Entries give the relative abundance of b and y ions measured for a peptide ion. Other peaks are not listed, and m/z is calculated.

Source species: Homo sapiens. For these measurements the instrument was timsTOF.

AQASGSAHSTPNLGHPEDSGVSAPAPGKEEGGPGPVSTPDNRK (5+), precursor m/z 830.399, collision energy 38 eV
315.172 68 <y5^2+>, 365.696 67 <y6^2+>, 409.212 100 <y7^2+>, 417.257 72 <y3>, 502.226 53 <b6>, 507.272 46 <y9^2+>, 532.284 78 <y4>, 584.309 52 <y11^2+>,
629.337 46 <y5>, 708.834 73 <b15^2+>, 710.322 54 <b8>, 730.384 17 <y6>, 797.354 54 <b9>, 817.416 46 <y7>, 898.401 57 <b10>, 911.458 62 <y18^2+>,
916.485 38 <y8>, 922.912 18 <b19^2+>, 951.422 51 <b20^2+>, 995.454 42 <b11>, 995.503 45 <y20^2+>, 1000.956 54 <b21^2+>, 1013.537 45 <y9>, 1044.473 76 <b22^2+>,
1074.538 51 <y22^2+>, 1079.991 43 <b23^2+>, 1124.072 66 <y23^2+>, 1164.036 38 <b25^2+>

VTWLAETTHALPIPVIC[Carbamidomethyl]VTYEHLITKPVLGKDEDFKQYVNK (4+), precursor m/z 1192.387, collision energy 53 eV
387.203 56 <b3>, 500.287 29 <b4>, 520.264 22 <b9^2+>, 523.287 85 <y4>, 700.366 13 <b6>, 717.393 35 <b13^2+>, 765.919 66 <b14^2+>, 792.407 69 <y13^2+>,
871.996 100 <b16^2+>, 926.509 58 <y7>, 1005.039 41 <y17^2+>, 1041.536 13 <y8>, 1061.581 60 <y18^2+>, 1110.558 11 <b10>, 1170.579 73 <y9>, 1223.642 54 <b11>,
1433.779 69 <b13>

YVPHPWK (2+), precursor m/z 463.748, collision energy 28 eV
263.139 30 <b2>, 333.192 49 <y2>, 430.245 96 <y3>, 497.251 73 <b4>, 567.304 28 <y4>, 664.357 100 <y5>, 763.425 50 <y6>

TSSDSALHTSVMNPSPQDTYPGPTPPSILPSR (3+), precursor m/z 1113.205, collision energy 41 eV
359.204 77 <y3>, 391.146 90 <b4>, 433.758 83 <y8^2+>, 472.288 57 <y4>, 561.319 59 <y11^2+>, 609.846 100 <y12^2+>, 662.299 100 <b7>, 691.377 90 <y13^2+>,
741.901 80 <y14^2+>, 758.341 95 <b15^2+>, 769.457 37 <y7>, 866.509 67 <y8>, 911.970 90 <y17^2+>, 928.410 25 <b18^2+>, 967.557 47 <y9>, 978.934 89 <b19^2+>,
1004.013 50 <y19^2+>, 1060.465 83 <b20^2+>, 1061.034 66 <y20^2+>, 1064.610 60 <y10>, 1121.631 77 <y11>, 1126.554 73 <y21^2+>, 1137.503 73 <b22^2+>, 1217.547 44 <b12>,
1218.684 22 <y12>, 1331.590 16 <b13>, 1333.606 48 <b26^2+>

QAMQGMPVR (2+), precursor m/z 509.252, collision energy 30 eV
331.143 74 <b3>, 371.240 100 <y3>, 559.302 47 <y5>, 687.361 84 <y6>, 818.401 75 <y7>, 889.438 41 <y8>

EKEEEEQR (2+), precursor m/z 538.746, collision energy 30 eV
432.220 90 <y3>, 561.263 95 <y4>, 690.305 97 <y5>, 774.315 63 <b6>, 819.348 100 <y6>

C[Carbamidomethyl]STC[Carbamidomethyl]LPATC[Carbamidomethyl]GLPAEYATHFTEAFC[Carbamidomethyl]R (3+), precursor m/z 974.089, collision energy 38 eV
509.148 51 <b4>, 622.232 57 <b5>, 682.298 37 <y5>, 850.380 59 <y14^2+>, 891.370 35 <b8>, 1065.972 51 <y18^2+>, 1150.017 100 <y20^2+>

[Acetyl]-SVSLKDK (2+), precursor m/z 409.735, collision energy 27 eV
229.118 45 <b2>, 262.140 59 <y2>, 316.150 33 <b3>, 390.235 100 <y3>, 429.234 34 <b4>, 503.319 88 <y4>, 557.329 25 <b5>, 590.351 55 <y5>,
672.356 22 <b6>, 689.419 16 <y6>

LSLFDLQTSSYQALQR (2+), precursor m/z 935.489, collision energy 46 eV
416.262 13 <y3>, 461.276 59 <b4>, 487.299 100 <y4>, 576.303 83 <b5>, 615.357 71 <y5>, 778.421 47 <y6>, 817.445 12 <b7>, 865.453 55 <y7>,
1053.532 72 <y9>, 1181.591 12 <y10>, 1294.675 41 <y11>, 1383.679 78 <b12>

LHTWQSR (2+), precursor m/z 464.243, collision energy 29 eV
251.150 35 <b2>, 352.198 35 <b3>, 390.210 23 <y3>, 576.289 35 <y4>, 677.337 100 <y5>, 753.368 29 <b6>, 814.395 19 <y6>

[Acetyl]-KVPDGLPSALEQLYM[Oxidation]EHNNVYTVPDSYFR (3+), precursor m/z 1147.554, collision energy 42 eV
944.420 10 <y15^2+>, 1146.523 10 <y18^2+>, 1147.542 64 <y9>, 1147.560 100 <b20^2+>, 1149.615 7 <b11>, 1451.689 10 <y24^2+>

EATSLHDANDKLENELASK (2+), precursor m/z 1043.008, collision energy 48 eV
418.266 100 <y4>, 661.352 24 <y6>, 754.337 48 <b7>, 825.374 10 <b8>, 1331.680 58 <y12>

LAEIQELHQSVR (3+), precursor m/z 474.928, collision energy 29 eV
361.219 55 <y3>, 489.278 46 <y4>, 498.765 63 <y8^2+>, 555.307 26 <y9^2+>, 626.337 88 <y5>, 655.347 48 <y11^2+>, 684.356 41 <b6>, 739.421 100 <y6>,
868.464 36 <y7>, 996.522 38 <y8>, 1109.606 52 <y9>

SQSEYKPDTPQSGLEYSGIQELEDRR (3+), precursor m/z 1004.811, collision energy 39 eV
432.173 87 <b4>, 575.290 48 <y4>, 595.236 64 <b5>, 601.810 100 <y10^2+>, 723.331 54 <b6>, 804.405 60 <y13^2+>, 1145.551 48 <y20^2+>, 1209.598 32 <y21^2+>